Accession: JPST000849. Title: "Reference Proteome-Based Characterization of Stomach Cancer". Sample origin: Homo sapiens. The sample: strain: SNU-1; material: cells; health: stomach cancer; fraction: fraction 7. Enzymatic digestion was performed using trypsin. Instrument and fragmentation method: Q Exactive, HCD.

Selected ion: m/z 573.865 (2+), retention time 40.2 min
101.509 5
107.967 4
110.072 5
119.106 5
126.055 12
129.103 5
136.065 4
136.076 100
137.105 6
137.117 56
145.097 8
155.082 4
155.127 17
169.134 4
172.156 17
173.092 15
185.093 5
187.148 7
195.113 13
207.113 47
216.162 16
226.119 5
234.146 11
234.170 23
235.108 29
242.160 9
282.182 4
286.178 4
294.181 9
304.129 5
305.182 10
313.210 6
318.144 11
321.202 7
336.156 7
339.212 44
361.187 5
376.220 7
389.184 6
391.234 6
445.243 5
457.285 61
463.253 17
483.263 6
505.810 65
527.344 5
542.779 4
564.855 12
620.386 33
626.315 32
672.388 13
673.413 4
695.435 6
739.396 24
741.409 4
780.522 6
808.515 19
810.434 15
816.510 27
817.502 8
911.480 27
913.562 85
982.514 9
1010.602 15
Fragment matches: [(155.127, "y1 +K(+8)"), (242.160, "y2 +S"), (339.212, "y3 +P"), (620.386, "y6 +PAL"), (816.510, "y8 +PV"), (913.562, "y9 +P"), (457.285, "y9 2+"), (505.810, "y10 2+ +P"), (234.170, "b2 +K(+8)P"), (527.344, "b5 +PPV"), (695.435, "b7 +PA"), (808.515, "b8 +L"), (137.117, "y1-H2O"), (321.202, "y3-H2O"), (216.162, "b2-H2O"), (313.210, "b3-H2O"), (780.522, "a8"), (564.855, "precursor-H2O 2+"), (185.093, "internal PS"), (195.113, "internal PP"), (282.182, "internal PAL"), (294.181, "internal PPV"), (391.234, "internal PPPV")]
Best hit: K(+8)PPPVPALPSK(+8)
ID confidence: near certain, 99%
Modifications: a heavy SILAC label on K1 and a heavy SILAC label on K11 | Monoisotopic mass: 1145.7143 Da | Share of listed intensity explained: 50% | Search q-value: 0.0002 | Protein's organism: Homo sapiens